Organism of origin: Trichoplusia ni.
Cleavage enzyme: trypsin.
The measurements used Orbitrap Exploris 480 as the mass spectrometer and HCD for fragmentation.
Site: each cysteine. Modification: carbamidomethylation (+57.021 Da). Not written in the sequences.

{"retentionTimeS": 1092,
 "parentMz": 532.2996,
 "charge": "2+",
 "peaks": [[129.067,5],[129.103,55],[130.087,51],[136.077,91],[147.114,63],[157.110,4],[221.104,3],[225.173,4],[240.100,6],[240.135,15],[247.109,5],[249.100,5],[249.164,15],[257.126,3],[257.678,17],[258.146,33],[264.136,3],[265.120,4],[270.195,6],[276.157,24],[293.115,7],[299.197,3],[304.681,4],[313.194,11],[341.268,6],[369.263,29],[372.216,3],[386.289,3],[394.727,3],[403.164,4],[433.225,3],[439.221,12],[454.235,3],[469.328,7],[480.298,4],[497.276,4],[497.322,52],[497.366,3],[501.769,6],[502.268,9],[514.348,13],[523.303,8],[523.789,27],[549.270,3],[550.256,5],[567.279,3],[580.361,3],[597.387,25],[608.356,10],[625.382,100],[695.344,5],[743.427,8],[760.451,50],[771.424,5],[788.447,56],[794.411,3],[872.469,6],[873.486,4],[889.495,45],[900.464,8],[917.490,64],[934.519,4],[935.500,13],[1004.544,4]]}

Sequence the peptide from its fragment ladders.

Neutral mass 1062.585 Da (precursor m/z 532.2996, 2+).

y ions, from the C-terminus, starting at water plus a proton (19.018):
y1 147.114: +128.096 = K
y2 276.157: +129.043 = E
y3 439.221: +163.064 = Y
y4 567.279: +128.058 = Q
y5 695.344: +128.065 = Q
y6 794.411: +99.067 = V
Gap between the last y ion and the whole peptide (MH+): 269.18 = a gap that could be L/I + R

Starting from a proton (1.007), the b series reads from the N-terminus:
b2 270.195: +269.188 = a gap that could be L/I + R
b3 369.263: +99.068 = V
b4 497.322: +128.059 = Q
b5 625.382: +128.060 = Q
b6 788.447: +163.065 = Y
b7 917.490: +129.043 = E
Whole peptide (MH+, less water) minus the last b ion: 128.09 = K

These singly charged ions give only part of the sequence: <269.188>VQQYEK.

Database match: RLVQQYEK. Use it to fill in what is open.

269.188 Da is RL, whose residues add up to 269.185.
The peptide's calculated mass is 1062.582 Da.

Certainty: secure, 99%
Marked peaks: y1 (147.114) | y2 (276.157) | y3 (439.221) | y4 (567.279) | y5 (695.344) | y6 (794.411) | b2 (270.195) | b3 (369.263) | b4 (497.322) | b4^2+ (249.164) | b5 (625.382) | b5^2+ (313.194) | b6 (788.447) | b6^2+ (394.727) | b7 (917.490) | y1-18 (129.103) | y1-17 (130.087) | y2-18 (258.146) | y4-18 (549.270) | y4-17 (550.256) | b4-17 (480.298) | b5-17 (608.356) | b5-17^2+ (304.681) | b6-17 (771.424) | b7-17 (900.464) | a3 (341.268) | a4 (469.328) | a5 (597.387) | a6 (760.451) | a7 (889.495) | precursor-17^2+ (523.789) | int. QQ (257.126) | int. YE-28 (265.120) | int. YE (293.115) | imm(Y) (136.077)